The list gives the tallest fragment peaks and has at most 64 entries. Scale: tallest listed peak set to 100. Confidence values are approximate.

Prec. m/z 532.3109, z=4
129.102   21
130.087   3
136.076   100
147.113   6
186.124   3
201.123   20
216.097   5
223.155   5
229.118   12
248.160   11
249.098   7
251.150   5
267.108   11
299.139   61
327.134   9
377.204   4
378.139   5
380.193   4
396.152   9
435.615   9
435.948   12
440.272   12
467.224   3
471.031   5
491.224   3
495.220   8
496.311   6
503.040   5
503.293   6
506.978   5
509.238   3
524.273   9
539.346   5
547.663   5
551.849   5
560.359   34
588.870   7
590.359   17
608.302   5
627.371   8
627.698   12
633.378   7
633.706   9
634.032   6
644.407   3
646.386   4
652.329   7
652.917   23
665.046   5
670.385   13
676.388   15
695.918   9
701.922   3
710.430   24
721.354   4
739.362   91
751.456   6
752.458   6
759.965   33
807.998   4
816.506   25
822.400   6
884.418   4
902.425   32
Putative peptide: VEEHIVDGKPRTLLVHRK [secure, 99%]
Modified residues: none | Precursor mass error: +1.2 ppm | Bond coverage: 11 of 17 | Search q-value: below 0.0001 | Source protein: RNA-splicing ligase RtcB homolog (LOC113508025, A0A7E5X325) | Position in protein: 359-376 | Organism: Trichoplusia ni | Residues whose order the peaks leave open: G8-K9, P10-L14, H16-R17
Assignments: 129.102 (y(1)-H2O) | 130.087 (y(1)-NH3) | 147.113 (y(1)) | 201.123 (a(2)) | 229.118 (b(2)) | 378.139 (int(EEH-H2O)) | 380.193 (int(EHI)) | 396.152 (int(EEH)) | 435.615 (y(11)³⁺) | 435.948 (y(11)³⁺ isotope) | 440.272 (y(3)) | 467.224 (a(4)) | 495.220 (b(4)) | 506.978 (y(13)³⁺) | 509.238 (int(EEHI)) | 539.346 (y(4)) | 551.849 (y(9)-NH3²⁺) | 560.359 (y(9)²⁺) | 590.359 (y(15)³⁺) | 608.302 (b(5)) | 633.378 (y(16)³⁺) | 644.407 (y(11)-NH3²⁺) | 652.917 (y(11)²⁺) | 676.388 (y(17)³⁺) | 701.922 (y(12)-NH3²⁺) | 710.430 (y(12)²⁺) | 751.456 (y(13)-NH3²⁺) | 759.965 (y(13)²⁺) | 807.998 (y(14)-NH3²⁺) | 816.506 (y(14)²⁺) | 822.400 (b(7))

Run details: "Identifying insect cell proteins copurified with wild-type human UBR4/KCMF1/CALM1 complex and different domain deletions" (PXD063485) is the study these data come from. Source species: Trichoplusia ni. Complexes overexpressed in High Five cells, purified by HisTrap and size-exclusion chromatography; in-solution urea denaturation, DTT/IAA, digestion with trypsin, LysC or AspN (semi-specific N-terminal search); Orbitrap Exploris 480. Conditions of this sample: strain: High Five cells; material: purified recombinant human UBR4/KCMF1/CALM1 complex with copurified insect proteins; extract: HisTrap affinity and size-exclusion purification. Enzyme: trypsin. Instrument: Orbitrap Exploris 480 (fragmentation by HCD).